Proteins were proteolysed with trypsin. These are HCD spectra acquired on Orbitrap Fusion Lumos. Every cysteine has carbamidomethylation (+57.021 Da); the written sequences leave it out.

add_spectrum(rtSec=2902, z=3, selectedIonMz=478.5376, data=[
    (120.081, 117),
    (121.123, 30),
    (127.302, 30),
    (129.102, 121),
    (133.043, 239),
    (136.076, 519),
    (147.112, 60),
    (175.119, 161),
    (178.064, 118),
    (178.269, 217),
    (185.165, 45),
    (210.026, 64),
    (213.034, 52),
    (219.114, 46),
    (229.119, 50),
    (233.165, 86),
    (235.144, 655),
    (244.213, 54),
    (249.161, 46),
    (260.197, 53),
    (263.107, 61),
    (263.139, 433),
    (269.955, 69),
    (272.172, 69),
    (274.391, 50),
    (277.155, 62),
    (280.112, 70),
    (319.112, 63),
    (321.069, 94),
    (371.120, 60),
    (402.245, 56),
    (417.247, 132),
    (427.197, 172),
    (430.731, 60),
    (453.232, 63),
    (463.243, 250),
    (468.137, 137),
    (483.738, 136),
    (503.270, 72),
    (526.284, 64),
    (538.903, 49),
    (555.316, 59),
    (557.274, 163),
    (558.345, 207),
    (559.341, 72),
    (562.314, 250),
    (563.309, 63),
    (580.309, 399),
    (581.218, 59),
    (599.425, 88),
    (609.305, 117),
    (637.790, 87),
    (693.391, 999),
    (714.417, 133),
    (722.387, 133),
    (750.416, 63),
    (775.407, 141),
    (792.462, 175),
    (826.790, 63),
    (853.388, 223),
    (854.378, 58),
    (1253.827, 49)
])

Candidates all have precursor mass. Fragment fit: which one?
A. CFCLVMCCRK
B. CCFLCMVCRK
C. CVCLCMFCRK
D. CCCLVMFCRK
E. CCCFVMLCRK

CCFLCMVCRK, option B. Per candidate, the matched b and y ions number 7 for A, 10 for B, 2 for C, 4 for D and 4 for E.

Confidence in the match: high, 99%
Interpreted peaks: [(147.112, "y1"), (463.243, "y3"), (562.314, "y4"), (853.388, "y6"), (427.197, "y6 2+"), (483.738, "y7 2+"), (557.274, "y8 2+"), (321.069, "b2"), (468.137, "b3"), (581.218, "b4"), (129.102, "y1-H2O"), (133.043, "a1"), (120.081, "F immonium")]